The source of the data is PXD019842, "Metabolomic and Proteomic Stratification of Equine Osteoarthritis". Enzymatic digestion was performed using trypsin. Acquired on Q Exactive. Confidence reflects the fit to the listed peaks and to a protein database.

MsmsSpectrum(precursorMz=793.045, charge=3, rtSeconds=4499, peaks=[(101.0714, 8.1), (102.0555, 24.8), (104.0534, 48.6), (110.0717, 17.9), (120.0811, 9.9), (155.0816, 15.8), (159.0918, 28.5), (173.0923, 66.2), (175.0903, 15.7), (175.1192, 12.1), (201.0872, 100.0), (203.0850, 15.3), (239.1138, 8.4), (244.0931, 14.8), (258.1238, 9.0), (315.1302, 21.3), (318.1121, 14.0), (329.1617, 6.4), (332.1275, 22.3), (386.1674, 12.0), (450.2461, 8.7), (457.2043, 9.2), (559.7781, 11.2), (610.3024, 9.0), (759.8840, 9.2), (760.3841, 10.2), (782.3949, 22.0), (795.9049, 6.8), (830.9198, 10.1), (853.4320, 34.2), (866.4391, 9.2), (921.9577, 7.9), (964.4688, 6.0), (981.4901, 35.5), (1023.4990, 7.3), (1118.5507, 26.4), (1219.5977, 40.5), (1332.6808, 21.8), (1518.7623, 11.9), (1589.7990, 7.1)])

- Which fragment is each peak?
  y1 +R = 175.1192 | y4 +GAF = 450.2461 | y7 +GFQ = 782.3949 | y8 +A = 853.4320 | y9 +Q = 981.4901 | y10 +H = 1118.5507 | y10^2+ = 559.7781 | y11 +T = 1219.5977 | y11^2+ = 610.3024 | y12 +L = 1332.6808 | y13 +W = 1518.7623 | y13^2+ = 759.8840 | y14 +A = 1589.7990 | y15^2+ +A = 830.9198 | y16^2+ +A = 866.4391 | y19^2+ +ADQ = 1023.4990 | b2 +AE = 201.0872 | b3 +M = 332.1275 | y9-NH3 = 964.4688 | y17-NH3^2+ = 921.9577 | a2 = 173.0923 | MA-CO internal = 175.0903 | MA internal = 203.0850 | TH internal = 239.1138 | DQ internal = 244.0931 | AW internal = 258.1238 | ADQ internal = 315.1302 | MAD internal = 318.1121 | AAW internal = 329.1617 | ADQA internal = 386.1674 | immonium Q = 101.0714 | immonium E = 102.0555 | immonium M = 104.0534 | immonium H = 110.0717 | immonium F = 120.0811 | immonium W = 159.0918 | y13^2+ M+1 = 760.3841

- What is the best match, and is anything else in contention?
  - AEMADQAAAWLTHQAGFQGAFR (confident, 99%)

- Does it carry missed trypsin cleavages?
  Missed cleavages: none.